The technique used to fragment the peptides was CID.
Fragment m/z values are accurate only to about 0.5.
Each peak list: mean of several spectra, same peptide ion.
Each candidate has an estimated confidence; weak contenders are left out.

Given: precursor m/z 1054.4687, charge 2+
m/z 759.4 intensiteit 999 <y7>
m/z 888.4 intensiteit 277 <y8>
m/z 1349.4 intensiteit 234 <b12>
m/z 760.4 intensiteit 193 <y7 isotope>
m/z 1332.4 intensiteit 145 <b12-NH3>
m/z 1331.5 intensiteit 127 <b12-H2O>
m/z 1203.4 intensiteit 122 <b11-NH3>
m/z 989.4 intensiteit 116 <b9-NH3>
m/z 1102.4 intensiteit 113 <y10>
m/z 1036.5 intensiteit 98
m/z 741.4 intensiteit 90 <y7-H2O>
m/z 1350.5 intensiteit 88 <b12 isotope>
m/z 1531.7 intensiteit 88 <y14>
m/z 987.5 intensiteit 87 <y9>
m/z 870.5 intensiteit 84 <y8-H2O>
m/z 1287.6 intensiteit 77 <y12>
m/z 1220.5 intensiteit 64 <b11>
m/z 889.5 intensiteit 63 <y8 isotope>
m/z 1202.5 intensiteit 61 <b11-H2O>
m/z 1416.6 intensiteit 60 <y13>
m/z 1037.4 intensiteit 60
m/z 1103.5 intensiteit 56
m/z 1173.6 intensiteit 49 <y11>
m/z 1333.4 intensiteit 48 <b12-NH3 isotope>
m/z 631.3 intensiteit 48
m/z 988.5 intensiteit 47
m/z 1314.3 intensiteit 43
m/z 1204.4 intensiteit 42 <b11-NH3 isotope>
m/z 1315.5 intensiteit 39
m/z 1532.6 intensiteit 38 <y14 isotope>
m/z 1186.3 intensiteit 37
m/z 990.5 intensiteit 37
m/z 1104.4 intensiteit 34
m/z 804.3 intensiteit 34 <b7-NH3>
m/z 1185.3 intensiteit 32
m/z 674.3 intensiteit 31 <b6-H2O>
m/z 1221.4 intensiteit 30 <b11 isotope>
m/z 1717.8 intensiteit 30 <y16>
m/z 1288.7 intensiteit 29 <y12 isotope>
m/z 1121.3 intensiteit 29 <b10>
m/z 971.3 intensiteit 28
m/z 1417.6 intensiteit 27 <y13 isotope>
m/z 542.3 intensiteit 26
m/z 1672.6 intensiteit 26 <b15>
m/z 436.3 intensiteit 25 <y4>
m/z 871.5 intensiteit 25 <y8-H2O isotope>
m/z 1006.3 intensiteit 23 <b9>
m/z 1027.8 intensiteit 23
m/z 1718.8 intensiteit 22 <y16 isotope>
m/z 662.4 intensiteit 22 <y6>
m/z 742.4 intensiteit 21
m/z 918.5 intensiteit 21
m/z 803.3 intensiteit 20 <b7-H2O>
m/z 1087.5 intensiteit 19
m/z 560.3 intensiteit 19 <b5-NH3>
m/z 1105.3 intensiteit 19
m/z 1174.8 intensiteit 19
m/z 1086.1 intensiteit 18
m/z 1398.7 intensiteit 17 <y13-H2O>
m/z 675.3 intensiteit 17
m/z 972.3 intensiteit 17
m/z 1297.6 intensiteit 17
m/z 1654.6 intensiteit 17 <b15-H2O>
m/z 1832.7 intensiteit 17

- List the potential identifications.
  QFDSVDENADVEPPESTTK
Posterior probability: 99%